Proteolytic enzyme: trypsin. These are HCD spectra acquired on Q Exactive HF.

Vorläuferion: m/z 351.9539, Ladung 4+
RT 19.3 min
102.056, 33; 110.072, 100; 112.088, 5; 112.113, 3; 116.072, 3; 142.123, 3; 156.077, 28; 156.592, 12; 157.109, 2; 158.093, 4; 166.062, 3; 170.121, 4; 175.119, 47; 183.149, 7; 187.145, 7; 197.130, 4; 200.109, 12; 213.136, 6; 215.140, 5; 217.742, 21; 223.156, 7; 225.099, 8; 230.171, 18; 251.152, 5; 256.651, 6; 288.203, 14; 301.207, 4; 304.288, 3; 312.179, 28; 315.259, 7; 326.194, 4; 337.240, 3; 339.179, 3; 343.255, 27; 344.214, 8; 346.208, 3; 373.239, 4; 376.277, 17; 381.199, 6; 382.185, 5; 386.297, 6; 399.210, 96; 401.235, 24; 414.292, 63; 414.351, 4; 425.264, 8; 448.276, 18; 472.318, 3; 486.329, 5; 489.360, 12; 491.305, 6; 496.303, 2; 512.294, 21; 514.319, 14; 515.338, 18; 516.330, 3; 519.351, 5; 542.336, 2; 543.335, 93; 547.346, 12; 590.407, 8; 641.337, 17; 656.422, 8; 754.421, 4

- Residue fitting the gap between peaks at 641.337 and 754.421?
  Between the peaks lies a gap of 113.084, matching leucine or isoleucine (L/I), for which the residue mass is 113.084.

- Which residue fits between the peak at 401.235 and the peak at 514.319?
  The gap comes to 113.084. The residue that fits is leucine or isoleucine (L/I), residue mass 113.084.

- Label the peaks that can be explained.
  * 175.119 = y1 +R
* 288.203 = y2 +I
* 425.264 = y3 +H
* 213.136 = y3++
* 641.337 = y5 +SE
* 754.421 = y6 +L
* 344.214 = b1 +[TMT6plex]-N
* 401.235 = b2 +G
* 514.319 = b3 +L
* 326.194 = b4++ +H
* 157.109 = y1-H2O
* 158.093 = y1-NH3
* 373.239 = a2
* 486.329 = a3
* 102.056 = immonium E
* 110.072 = immonium H
* 112.088 = immonium R-NH3
* 230.171 = intact tag

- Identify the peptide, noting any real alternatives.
  [TMT6plex]-NGLHLSEHIR (90%); [TMT6plex]-NGLHLESHIR (5%)
The peaks leave doubt about the order of one residue pair.

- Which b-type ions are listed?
  b1, b2, b3 and b4.